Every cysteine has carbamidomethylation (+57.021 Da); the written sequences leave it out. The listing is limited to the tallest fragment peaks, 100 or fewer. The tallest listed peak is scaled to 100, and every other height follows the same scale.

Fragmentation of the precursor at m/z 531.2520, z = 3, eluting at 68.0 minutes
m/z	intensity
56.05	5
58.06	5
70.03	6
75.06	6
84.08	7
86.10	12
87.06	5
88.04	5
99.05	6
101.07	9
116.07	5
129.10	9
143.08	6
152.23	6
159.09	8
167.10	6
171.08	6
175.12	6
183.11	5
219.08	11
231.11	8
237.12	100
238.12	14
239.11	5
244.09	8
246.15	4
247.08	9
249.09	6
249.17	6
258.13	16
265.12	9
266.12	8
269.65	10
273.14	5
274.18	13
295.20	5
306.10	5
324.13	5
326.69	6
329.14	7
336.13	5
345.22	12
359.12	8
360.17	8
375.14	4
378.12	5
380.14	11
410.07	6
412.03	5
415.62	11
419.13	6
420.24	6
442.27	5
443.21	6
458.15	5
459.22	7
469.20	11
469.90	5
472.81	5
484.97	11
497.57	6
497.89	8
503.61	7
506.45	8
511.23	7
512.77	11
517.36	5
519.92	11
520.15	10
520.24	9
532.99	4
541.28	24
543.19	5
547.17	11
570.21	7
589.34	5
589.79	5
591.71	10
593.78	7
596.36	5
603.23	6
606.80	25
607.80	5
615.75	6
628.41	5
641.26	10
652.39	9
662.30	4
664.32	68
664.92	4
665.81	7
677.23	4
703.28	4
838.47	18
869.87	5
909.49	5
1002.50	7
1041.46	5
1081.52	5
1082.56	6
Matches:
#1 TYDMGDAWGHLAVR - 99%
Modified residues: none
Mass error: +5.8 ppm
Bonds covered: 11 of 13
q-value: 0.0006
From protein: Glyoxalase (glo, I3R2Z5)
Position in protein: 195-208
Taxon: Haloferax mediterranei
Precursor neutral mass: 1590.734 Da
Order not fixed by the main ion series: G9-L11
Fragment annotation: 175.12: y1, 274.18: y2, 345.22: y3, 652.39: y6, 838.47: y7, 909.49: y8, 512.77: y9^2+, 541.28: y10^2+, 606.80: y11^2+, 664.32: y12^2+, 443.21: y12^3+, 497.57: y13^3+, 265.12: b2, 380.14: b3, 237.12: a2, 244.09: GDA internal, 86.10: immonium L/I, 88.04: immonium D

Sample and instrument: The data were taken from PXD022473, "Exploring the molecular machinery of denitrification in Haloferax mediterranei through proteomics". Sampled organism(s): Haloferax mediterranei ATCC 33500. Sample conditions: strain: R-4 (ATCC 33500); material: membrane fraction (detergent micelles); genotype: wild type; treatment: anaerobic with 50 mM nitrate (denitrifying); time: 6 days anaerobic incubation; medium: 20% salt water with 0.5% yeast extract; extract: Triton X-100 solubilised membrane proteins; method: reversed-phase peptide LC, positive ESI QTOF, Auto MS/MS. Peptides were generated by digestion with trypsin. Fragmentation technique: CID.